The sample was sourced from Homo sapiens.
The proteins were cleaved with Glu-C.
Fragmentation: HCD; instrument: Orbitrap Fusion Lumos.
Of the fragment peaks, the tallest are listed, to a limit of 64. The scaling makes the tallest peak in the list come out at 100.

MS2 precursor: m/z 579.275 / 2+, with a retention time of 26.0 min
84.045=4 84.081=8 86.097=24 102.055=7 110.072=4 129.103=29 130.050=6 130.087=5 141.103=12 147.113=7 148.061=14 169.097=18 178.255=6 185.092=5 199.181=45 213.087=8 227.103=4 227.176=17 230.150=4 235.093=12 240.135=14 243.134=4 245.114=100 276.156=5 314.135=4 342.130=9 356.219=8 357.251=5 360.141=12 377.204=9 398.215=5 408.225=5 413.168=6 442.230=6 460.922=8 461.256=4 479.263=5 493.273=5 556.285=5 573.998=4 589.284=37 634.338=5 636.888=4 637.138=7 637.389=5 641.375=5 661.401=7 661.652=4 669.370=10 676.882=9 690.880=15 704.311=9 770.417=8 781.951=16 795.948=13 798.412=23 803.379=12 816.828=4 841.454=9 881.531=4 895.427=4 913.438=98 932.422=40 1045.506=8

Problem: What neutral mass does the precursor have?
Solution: In daltons, 1156.535, from (m/z − 1.00728) × 2.

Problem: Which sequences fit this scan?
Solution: [Acetyl]-AQRTGLEDPE
Posterior probability: 99%

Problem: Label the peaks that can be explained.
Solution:
84.045 → imm(E-H2O)
86.097 → imm(L/I)
102.055 → imm(E)
130.050 → y(1)-H2O
148.061 → y(1)
227.103 → y(2)-H2O
245.114 → y(2)
342.130 → y(3)-H2O
360.141 → y(3)
398.215 → b(3)
556.285 → b(5)
641.375 → a(6)
669.370 → b(6)
770.417 → a(7)
798.412 → b(7)
895.427 → b(8)-H2O
913.438 → b(8)

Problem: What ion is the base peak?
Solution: m/z 245.114 is labelled y(2), which refers to the last 2 residues (PE), charge 1+.

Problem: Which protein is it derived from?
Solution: Myosin-10 (MYH10, P35580), residues 2 to 11.